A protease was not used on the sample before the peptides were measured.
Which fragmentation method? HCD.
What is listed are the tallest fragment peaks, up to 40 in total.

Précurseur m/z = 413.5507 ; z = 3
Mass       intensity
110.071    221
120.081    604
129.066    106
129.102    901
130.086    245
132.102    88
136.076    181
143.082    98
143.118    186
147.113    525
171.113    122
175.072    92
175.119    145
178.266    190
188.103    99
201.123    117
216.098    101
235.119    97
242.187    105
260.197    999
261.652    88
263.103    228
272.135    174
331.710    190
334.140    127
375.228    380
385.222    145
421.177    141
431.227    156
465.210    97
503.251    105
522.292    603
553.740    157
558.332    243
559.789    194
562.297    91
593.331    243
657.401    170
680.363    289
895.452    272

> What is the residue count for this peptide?
Peptide length = 11 residues.

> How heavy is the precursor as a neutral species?
Taking the proton mass 1.00728 off the m/z and then multiplying by 3 gives 1237.630 Da.

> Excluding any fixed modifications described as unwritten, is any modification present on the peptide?
No, there is none to report.

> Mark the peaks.
147.113 -> y1; 260.197 -> y2; 375.228 -> y3; 522.292 -> y4; 261.652 -> y4^2; 593.331 -> y5; 680.363 -> y6; 895.452 -> y8; 216.098 -> b2; 431.227 -> b4; 129.102 -> y1-18; 130.086 -> y1-17; 242.187 -> y2-18; 188.103 -> a2; 263.103 -> int FD; 334.140 -> int AFD; 120.081 -> immonium F

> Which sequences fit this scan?
1. NTKSQSAFDLK (confidence 99%)

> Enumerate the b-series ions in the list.
b2 and b4.

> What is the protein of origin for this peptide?
Structural maintenance of chromosomes protein 2 (SMC2, O95347), residues 310 to 320.

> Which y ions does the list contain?
y1, y2, y3, y4, y5, y6 and y8.